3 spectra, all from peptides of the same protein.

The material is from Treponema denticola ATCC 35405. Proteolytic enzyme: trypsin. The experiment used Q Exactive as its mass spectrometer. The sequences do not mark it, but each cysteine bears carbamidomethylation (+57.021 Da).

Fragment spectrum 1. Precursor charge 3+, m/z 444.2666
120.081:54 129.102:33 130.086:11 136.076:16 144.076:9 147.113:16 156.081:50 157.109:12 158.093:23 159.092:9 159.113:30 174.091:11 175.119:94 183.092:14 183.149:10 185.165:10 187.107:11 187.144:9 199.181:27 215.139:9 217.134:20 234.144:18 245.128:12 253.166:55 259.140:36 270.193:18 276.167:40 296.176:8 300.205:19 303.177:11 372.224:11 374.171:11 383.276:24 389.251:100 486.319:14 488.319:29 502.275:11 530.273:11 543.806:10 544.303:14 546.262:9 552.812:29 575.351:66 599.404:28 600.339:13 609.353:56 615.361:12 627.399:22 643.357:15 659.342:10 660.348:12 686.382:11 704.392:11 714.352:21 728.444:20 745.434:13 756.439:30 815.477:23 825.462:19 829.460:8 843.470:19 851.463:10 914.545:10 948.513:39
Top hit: ILRPFESVITR
Confidence: 99%
Annotated peaks:
120.081 imm F
157.109 y1-H2O
158.093 y1-NH3
159.113 internal-SV-CO
175.119 y1
187.107 internal-SV
187.144 internal-IT-CO
199.181 a2
215.139 internal-IT
217.134 internal-PF-CO
245.128 internal-PF
259.140 y2-NH3
270.193 internal-LR
276.167 y2
372.224 y3-NH3
374.171 internal-PFE
383.276 b3
389.251 y3
488.319 y4
530.273 internal-RPFE
543.806 y9-H2O^2
544.303 y9-NH3^2
552.812 y9^2
575.351 y5
599.404 a5
609.353 y10^2
627.399 b5
686.382 y6-H2O
704.392 y6
728.444 a6
756.439 b6
815.477 a7
825.462 b7-H2O
843.470 b7
851.463 y7
948.513 y8

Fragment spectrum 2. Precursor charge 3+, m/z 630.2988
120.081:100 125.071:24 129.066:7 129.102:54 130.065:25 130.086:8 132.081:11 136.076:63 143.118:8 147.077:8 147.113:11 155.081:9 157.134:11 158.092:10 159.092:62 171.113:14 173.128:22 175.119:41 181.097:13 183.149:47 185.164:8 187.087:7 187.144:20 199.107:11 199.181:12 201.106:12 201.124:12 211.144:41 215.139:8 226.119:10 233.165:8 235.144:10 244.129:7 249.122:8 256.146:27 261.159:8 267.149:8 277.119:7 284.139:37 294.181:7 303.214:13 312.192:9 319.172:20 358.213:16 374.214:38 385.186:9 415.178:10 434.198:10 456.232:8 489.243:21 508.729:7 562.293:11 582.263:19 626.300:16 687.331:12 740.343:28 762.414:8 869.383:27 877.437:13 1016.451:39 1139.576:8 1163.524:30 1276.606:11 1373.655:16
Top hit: MPWTPLFFENHDQAR
Confidence: 99%
Annotated peaks:
120.081 imm F
158.092 y1-NH3
159.092 imm W
171.113 internal-TP-CO
175.119 y1
181.097 internal-TP-H2O
183.149 internal-PL-CO
199.107 internal-TP
201.106 a2
211.144 internal-PL
233.165 internal-LF-CO
249.122 internal-FE-CO
256.146 internal-PW-CO
261.159 internal-LF
277.119 internal-FE
284.139 internal-PW
294.181 internal-TPL-H2O
312.192 internal-TPL
358.213 internal-PLF
374.214 y3
385.186 internal-PWT
415.178 b3
489.243 y4
508.729 y8^2
582.263 y9^2
626.300 y5
687.331 y11^2
740.343 y6
869.383 y7
1016.451 y8
1163.524 y9
1276.606 y10
1373.655 y11

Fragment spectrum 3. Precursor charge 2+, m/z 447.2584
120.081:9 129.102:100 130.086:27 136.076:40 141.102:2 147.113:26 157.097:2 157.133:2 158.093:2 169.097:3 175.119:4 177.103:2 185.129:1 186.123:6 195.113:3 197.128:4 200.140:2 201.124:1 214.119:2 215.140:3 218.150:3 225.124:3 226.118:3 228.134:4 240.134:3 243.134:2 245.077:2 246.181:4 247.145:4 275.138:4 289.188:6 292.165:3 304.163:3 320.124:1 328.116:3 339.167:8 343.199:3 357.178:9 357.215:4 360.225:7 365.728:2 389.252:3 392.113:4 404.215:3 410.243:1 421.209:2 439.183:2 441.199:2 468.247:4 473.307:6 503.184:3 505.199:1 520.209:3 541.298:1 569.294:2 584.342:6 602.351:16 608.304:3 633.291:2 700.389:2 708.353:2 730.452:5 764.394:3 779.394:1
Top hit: YKEINVK
Confidence: 99%
Annotated peaks:
129.102 y1-H2O
130.086 y1-NH3
136.076 imm Y
147.113 y1
246.181 y2
275.138 b2-NH3
292.165 b2
339.167 internal-EIN-H2O
343.199 y3-NH3
357.178 internal-EIN
357.215 y6-NH3^2
360.225 y3
365.728 y6^2
421.209 b3
473.307 y4
584.342 y5-H2O
602.351 y5
730.452 y6

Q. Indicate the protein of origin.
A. Alpha-amylase family protein (TDE_0107, Q73RI1).

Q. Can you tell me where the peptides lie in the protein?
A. MPWTPLFFENHDQAR (311-325), YKEINVK (437-443), ILRPFESVITR (530-540).

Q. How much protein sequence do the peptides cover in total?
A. A total of 33 of 541 residues (6%).